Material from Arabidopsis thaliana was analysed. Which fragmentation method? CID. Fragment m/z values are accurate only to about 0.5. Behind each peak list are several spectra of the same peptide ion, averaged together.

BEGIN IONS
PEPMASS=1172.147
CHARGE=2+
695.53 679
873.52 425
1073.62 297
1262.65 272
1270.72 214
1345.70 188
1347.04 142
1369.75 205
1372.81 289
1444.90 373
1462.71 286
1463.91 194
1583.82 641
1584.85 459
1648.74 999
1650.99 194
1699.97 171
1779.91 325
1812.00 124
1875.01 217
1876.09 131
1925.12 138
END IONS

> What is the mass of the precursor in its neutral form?
Multiplying (m/z − 1.00728) by 2 gives a neutral mass of 2342.279 Da.

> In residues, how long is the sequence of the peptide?
Length: 15 residues.

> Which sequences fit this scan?
[iTRAQ8plex]-NLLDLTC[Carbamidomethyl]QTVADMIK[iTRAQ8plex]
Estimated probability: 99%
Runners-up: nothing close

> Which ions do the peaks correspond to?
695.53 -> y3, 1369.75 -> y9, 1583.82 -> y11, 1812.00 -> y13, 1925.12 -> y14, 873.52 -> b5, 1262.65 -> b8, 1462.71 -> b10, 1648.74 -> b12, 1779.91 -> b13, 1345.70 -> b9-H2O, 1875.01 -> b14-H2O, 1463.91 -> b10 isotope, 1584.85 -> y11 isotope, 1876.09 -> b14-H2O isotope

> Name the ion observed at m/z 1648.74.
m/z 1648.74: b12, the first 12 residues (NLLDLTCQTVAD), charge 1+.

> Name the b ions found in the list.
b5, b8, b10, b12 and b13.

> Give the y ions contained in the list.
y3, y9, y11, y13 and y14.

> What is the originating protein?
SKP1-like protein 1A (SKP1A, Q39255), residues 112 to 126.